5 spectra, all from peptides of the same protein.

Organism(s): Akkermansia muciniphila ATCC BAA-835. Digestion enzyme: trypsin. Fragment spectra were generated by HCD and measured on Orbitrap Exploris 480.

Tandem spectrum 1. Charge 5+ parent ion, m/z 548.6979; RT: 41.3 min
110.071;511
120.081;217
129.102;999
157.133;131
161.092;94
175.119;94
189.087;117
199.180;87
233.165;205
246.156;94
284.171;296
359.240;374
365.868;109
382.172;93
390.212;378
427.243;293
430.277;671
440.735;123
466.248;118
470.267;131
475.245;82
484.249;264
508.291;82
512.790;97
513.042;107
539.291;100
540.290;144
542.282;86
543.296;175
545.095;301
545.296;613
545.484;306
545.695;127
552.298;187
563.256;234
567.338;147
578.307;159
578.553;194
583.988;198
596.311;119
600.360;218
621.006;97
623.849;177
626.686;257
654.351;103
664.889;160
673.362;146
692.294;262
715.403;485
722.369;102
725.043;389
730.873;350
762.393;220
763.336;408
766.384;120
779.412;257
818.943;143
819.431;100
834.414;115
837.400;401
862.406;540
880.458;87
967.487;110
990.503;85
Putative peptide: AGRYDEAVKLLEDALKSTPDHALAR
Probability: 99%
Lower-ranked matches: nothing close
Identified fragments:
430.277,y4
545.296,precursor-NH3^5
862.406,b8
110.071,immonium H
763.336,b7
725.043,b20+++
390.212,y7++
359.240,y3
730.873,b13++
545.095,precursor-H2O^5
284.171,y5++
427.243,y12+++
484.249,y9++
692.294,b6
626.686,y17+++
779.412,y7
563.256,b5
762.393,y14++
583.988,y16+++
552.298,b10++
543.296,b10-H2O++
567.338,y5
673.362,b12++
818.943,y15++
440.735,y8++
766.384,b14++
189.087,int ST
834.414,a8
967.487,y9
365.868,y10+++
654.351,b18+++
722.369,b13-NH3++
539.291,y10-H2O++
175.119,y1
246.156,y2
161.092,int ST-CO
382.172,b7++
880.458,y8
990.503,b9
475.245,y9-H2O++

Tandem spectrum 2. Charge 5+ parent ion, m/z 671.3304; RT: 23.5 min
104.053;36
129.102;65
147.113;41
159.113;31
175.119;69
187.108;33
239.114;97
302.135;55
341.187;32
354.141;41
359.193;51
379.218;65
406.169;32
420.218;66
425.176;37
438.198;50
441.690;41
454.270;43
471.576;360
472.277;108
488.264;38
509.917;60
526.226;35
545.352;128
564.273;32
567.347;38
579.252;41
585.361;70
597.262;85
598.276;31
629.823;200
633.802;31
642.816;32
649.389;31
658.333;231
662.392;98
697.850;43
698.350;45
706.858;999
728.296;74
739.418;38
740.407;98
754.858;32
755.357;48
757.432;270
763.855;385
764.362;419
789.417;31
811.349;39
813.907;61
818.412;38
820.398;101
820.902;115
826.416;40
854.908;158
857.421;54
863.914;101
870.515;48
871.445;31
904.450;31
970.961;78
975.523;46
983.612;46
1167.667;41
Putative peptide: THDATAMTAAERGVNISVDPGPADSVSARDAAAK
Probability: 99%
Lower-ranked matches: nothing close
Identified fragments:
706.858,y15++
764.362,b15++ 13C
763.855,b15++
471.576,y15+++
658.333,y14++
629.823,y13++
854.908,b17-H2O++
820.902,b16++ 13C
863.914,b17++
820.398,b16++
239.114,b2
597.262,b6
970.961,b19++
728.296,b7
420.218,y13+++
129.102,y1-H2O
813.907,y17++
509.917,y16+++
302.135,int SVD
857.421,y18++
438.198,int PGPAD
755.357,b15-H2O++ 13C
975.523,y10
698.350,y15-NH3++
697.850,y15-H2O++
441.690,b9-H2O++
354.141,b3
579.252,b6-H2O
147.113,y1
811.349,b8-H2O
488.264,y10++
818.412,y25+++
425.176,b4
104.053,immonium M
526.226,b5
187.108,int SV
754.858,b15-H2O++
406.169,b8-H2O++
904.450,b18-H2O++
789.417,y8
159.113,int SV-CO
Probably mixed in: ASTVLIPDTIRR/2 at m/z 671.40, with y1 175.119, b4 359.193, b5 472.277, y4 545.352, b6 585.361, y6 757.432, y7 870.515, b11 1167.667

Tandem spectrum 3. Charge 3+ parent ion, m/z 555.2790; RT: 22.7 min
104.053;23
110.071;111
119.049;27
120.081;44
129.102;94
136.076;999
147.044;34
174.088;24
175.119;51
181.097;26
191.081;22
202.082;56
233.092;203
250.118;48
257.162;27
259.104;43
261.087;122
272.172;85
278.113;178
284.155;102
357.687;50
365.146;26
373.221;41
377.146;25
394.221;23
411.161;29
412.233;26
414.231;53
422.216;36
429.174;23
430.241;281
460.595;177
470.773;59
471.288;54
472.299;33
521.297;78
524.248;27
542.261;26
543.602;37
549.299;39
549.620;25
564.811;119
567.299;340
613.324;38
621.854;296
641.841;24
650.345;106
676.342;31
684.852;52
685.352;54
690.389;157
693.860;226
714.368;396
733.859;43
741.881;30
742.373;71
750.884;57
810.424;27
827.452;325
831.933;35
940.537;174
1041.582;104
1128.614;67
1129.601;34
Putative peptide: YNSGNSTLLFHGTPR
Probability: 99%
Lower-ranked matches: nothing close
Identified fragments:
136.076,immonium Y
714.368,y6
567.299,y5
827.452,y7
430.241,y4
693.860,y13++
278.113,b2
940.537,y8
261.087,b2-NH3
564.811,y10++
110.071,immonium H
650.345,y12++
1041.582,y9
284.155,y5++
272.172,y2
521.297,y9++
742.373,y14-NH3++
1128.614,y10
470.773,y8++
750.884,y14++
202.082,int NS
685.352,y13-NH3++
414.231,y7++
684.852,y13-H2O++
175.119,y1
357.687,y6++
250.118,a2
120.081,immonium F
259.104,int NSG
373.221,y3
613.324,y11-NH3++
741.881,y14-H2O++
810.424,y7-NH3
412.233,y4-H2O
365.146,b3
174.088,int NS-CO

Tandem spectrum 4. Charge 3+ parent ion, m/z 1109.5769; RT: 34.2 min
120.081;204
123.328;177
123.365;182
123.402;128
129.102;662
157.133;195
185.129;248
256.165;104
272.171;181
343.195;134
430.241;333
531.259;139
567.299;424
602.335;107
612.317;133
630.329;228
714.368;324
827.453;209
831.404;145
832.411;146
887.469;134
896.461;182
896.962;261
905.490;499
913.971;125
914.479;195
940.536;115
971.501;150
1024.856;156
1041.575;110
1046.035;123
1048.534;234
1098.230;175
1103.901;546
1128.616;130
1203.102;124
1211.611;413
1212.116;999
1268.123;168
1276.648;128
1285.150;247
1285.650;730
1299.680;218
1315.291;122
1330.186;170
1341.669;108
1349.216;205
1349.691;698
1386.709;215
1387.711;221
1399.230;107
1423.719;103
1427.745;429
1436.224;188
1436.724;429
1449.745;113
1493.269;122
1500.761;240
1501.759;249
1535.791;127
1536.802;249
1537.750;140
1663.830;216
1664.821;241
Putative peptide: ALASMGVKFPEGSFIKYNSGNSTLLFHGTPR
Probability: 99%
Lower-ranked matches: nothing close
Identified fragments:
1212.116,y22++ 13C
1285.650,y23++ 13C
1103.901,precursor-NH3+++
905.490,b9
567.299,y5
1211.611,y22++
430.241,y4
714.368,y6
896.962,y16++ 13C
1501.759,y14 13C
185.129,b2
1285.150,y23++
1664.821,y15 13C
1500.761,y14
630.329,b7
1387.711,y13 13C
1299.680,y12
1663.830,y15
1386.709,y13
827.453,y7
120.081,immonium F
157.133,a2
914.479,b17++ 13C
896.461,y16++
272.171,y2
832.411,y15++
531.259,b6
343.195,b4
612.317,b7-H2O
1128.616,y10
1535.791,b15
913.971,b17++
1203.102,y22-NH3++
940.536,y8
1041.575,y9
602.335,a7
256.165,b3

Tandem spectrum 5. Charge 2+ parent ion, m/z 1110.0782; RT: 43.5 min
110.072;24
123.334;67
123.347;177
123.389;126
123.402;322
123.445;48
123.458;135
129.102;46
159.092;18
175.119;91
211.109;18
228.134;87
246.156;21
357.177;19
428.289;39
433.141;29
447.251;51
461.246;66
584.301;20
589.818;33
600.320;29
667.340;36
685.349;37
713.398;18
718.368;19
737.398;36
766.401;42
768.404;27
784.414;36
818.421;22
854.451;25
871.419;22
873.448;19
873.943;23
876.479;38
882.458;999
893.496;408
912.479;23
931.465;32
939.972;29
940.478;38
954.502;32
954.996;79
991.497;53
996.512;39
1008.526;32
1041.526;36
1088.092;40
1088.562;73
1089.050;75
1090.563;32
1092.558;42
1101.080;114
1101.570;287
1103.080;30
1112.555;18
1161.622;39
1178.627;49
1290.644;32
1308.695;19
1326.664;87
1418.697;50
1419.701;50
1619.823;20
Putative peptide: VQLDGATVQEAVDYLRSQAR
Probability: 99%
Lower-ranked matches: nothing close
Identified fragments:
882.458,y16++
893.496,y7
1101.570,precursor-NH3++
1101.080,precursor-H2O++
175.119,y1
1326.664,b13
228.134,b2
461.246,y4
991.497,y8-NH3
1419.701,y12-NH3 13C
1418.697,y12-NH3
1178.627,y10
766.401,b8-H2O
996.512,y18++
876.479,y7-NH3
940.478,y17++ 13C
685.349,b7
784.414,b8
1041.526,b10
667.340,b7-H2O
589.818,y10++
931.465,y17-NH3++
1290.644,y11-NH3
1008.526,y8
1090.563,y9-NH3
939.972,y17++
600.320,y5-NH3
873.943,y16-NH3++
912.479,b9
818.421,y14++
246.156,y2
584.301,b6
873.448,y16-H2O++
718.368,y12++
357.177,int QLD
211.109,b2-NH3
713.398,y6-NH3
1112.555,b11

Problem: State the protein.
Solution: Type II and III secretion system protein (Amuc_1638, B2UM14).

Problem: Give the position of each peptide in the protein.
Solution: AGRYDEAVKLLEDALKSTPDHALAR (105-129), VQLDGATVQEAVDYLRSQAR (265-284), THDATAMTAAERGVNISVDPGPADSVSARDAAAK (285-318), ALASMGVKFPEGSFIKYNSGNSTLLFHGTPR (410-440), YNSGNSTLLFHGTPR (426-440).

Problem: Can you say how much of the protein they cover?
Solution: 13% (110 of 833 residues).